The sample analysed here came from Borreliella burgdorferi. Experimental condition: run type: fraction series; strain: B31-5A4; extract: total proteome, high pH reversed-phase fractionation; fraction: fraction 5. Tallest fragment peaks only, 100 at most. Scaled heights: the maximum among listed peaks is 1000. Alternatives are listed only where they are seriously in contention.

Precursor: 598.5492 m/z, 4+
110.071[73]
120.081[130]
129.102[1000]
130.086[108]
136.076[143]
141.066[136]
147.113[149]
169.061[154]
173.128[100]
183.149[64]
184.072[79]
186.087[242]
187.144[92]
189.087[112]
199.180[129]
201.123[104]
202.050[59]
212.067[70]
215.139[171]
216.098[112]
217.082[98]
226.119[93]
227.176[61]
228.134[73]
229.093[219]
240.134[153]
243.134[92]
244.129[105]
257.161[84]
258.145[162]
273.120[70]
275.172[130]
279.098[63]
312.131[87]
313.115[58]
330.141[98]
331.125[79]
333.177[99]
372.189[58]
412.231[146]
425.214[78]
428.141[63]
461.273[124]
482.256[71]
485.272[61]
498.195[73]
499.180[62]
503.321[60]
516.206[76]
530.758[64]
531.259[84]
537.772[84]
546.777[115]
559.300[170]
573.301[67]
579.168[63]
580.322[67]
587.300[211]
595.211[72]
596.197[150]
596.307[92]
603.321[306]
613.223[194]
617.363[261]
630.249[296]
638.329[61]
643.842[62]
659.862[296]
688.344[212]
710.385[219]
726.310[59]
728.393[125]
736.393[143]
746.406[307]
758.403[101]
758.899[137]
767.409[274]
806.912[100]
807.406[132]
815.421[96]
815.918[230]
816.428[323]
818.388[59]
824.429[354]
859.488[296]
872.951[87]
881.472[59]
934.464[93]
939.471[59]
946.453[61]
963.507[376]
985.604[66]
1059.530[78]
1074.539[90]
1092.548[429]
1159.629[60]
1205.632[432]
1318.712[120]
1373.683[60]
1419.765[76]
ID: ANSENNLNNTLLEFKEFHQK isolated at M+1
Certainty: high
Modified residues: none
Monoisotopic mass: 2389.1662 Da
Order not shown by the fragments: A1-N2, E4-N5, F14-K15
Explained peaks:
- 110.071: imm(H)
- 120.081: imm(F)
- 129.102: y1-H2O
- 130.086: y1-NH3
- 147.113: y1
- 169.061: b2-NH3
- 186.087: b2
- 187.144: TL-CO internal
- 189.087: SE-CO internal
- 199.180: LL-CO internal
- 215.139: TL internal
- 216.098: NT internal
- 217.082: SE internal
- 227.176: LL internal
- 228.134: NL internal
- 229.093: NN internal
- 243.134: LE internal
- 257.161: y2-H2O
- 258.145: y2-NH3
- 273.120: b3
- 275.172: y2
- 312.131: NNT-H2O internal
- 313.115: NSE-H2O internal
- 330.141: NNT internal
- 331.125: NSE internal
- 412.231: y3
- 482.256: y7^2+
- 498.195: b5-H2O
- 499.180: b5-NH3
- 516.206: b5
- 537.772: y8-H2O^2+
- 546.777: y8^2+
- 559.300: y4
- 603.321: y9^2+
- 613.223: b6-NH3
- 630.249: b6
- 659.862: y10^2+
- 688.344: y5
- 710.385: y11^2+
- 726.310: b7-NH3
- 758.403: y12-H2O^2+
- 758.899: y12-NH3^2+
- 767.409: y12^2+
- 815.421: y13-H2O^2+
- 815.918: y13-NH3^2+
- 816.428: y13-NH3^2+ iso1
- 824.429: y13^2+
- 963.507: y7
- 1059.530: y17^2+
- 1074.539: y8-H2O
- 1092.548: y8
- 1205.632: y9
- 1318.712: y10
- 1419.765: y11